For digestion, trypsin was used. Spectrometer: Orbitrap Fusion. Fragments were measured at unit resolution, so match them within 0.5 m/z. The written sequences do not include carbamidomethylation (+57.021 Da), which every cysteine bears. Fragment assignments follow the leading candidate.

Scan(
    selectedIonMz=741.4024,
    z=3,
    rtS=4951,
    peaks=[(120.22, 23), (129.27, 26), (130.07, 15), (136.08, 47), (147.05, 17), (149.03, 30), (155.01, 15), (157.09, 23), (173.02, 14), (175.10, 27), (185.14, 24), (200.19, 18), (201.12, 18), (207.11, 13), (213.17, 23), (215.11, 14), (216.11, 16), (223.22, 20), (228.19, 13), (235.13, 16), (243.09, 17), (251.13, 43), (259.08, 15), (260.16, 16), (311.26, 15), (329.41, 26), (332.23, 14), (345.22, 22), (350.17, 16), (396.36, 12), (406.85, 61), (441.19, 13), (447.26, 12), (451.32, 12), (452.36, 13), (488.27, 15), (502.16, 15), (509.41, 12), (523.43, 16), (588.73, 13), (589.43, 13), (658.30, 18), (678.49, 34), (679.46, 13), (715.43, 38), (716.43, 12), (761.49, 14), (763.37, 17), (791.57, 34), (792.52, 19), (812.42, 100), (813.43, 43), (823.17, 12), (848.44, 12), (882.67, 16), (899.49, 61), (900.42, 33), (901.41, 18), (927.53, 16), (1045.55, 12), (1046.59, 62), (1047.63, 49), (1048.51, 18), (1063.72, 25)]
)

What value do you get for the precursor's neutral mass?
Result 2221.185 Da; calc: (m/z − 1.00728) × 3.

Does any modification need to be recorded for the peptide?
No, none.

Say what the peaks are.
812.42 [y8], 1046.59 [y10], 406.85 [y8^2+], 899.49 [y9], 1047.63 [y10 isotope], 251.13 [b2], 813.43 [y8 isotope], 715.43 [y7], 791.57 [b8], 678.49 [b7], 900.42 [y9 isotope], 175.10 [y1], 1063.72 [b11], 157.09 [y1-H2O], 120.22 [imm F], 345.22 [y3], 223.22 [a2], 792.52 [b8 isotope], 658.30 [y6], 350.17 [b3], 311.26 [b6^2+], 332.23 [b3-H2O], 679.46 [b7 isotope], 588.73 [b12^2+], 848.44 [b9], 451.32 [b4], 396.36 [b8^2+]

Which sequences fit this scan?
HLVTIGGIGTNIFSPGPSEGIR, probability 99%

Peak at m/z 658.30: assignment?
The peak at m/z 658.30 belongs to y6, i.e. the last 6 residues (PSEGIR), charge 1+.

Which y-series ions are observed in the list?
y1, y3, y6, y7, y8, y9 and y10.

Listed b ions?
b2, b3, b4, b6, b7, b8, b9, b11 and b12.

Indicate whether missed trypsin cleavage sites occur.
No missed cleavages.